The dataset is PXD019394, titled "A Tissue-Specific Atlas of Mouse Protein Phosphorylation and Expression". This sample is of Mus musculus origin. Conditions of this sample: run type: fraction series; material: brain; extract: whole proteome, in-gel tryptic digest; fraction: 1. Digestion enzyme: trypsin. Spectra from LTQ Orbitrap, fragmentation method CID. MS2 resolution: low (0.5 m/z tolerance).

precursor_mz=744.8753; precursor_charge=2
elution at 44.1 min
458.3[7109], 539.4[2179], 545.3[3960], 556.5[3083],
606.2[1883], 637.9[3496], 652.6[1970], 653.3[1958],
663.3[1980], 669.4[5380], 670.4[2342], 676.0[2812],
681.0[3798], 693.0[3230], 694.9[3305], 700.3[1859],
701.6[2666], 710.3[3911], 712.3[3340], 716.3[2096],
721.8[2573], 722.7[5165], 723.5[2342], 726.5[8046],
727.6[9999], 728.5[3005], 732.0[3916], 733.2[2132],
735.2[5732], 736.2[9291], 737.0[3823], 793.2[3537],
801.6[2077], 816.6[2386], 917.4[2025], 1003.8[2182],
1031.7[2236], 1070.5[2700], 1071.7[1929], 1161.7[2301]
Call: (+57.02)-ASLENTFIHNTGK, favoured, 75%; alternatively ASLE(+57.02)NTFIHNTGK, outside chance, 10%; alternatively another sequence or form, outside chance, 15%
From protein: Receptor-type tyrosine-protein phosphatase zeta (Ptprz1, B9EKR1) | Protein's organism: Mus musculus | Neutral mass: 1487.736 Da
Ions assigned (first sequence): {"precursor-H2O²⁺": 736.2, "b4": 458.3, "y6": 669.4, "y12²⁺": 681.0, "y5": 556.5, "b9": 1070.5, "y7": 816.6, "y6 iso1": 670.4, "y9": 1031.7, "y5-NH3": 539.4, "y8": 917.4, "b9 iso1": 1071.7}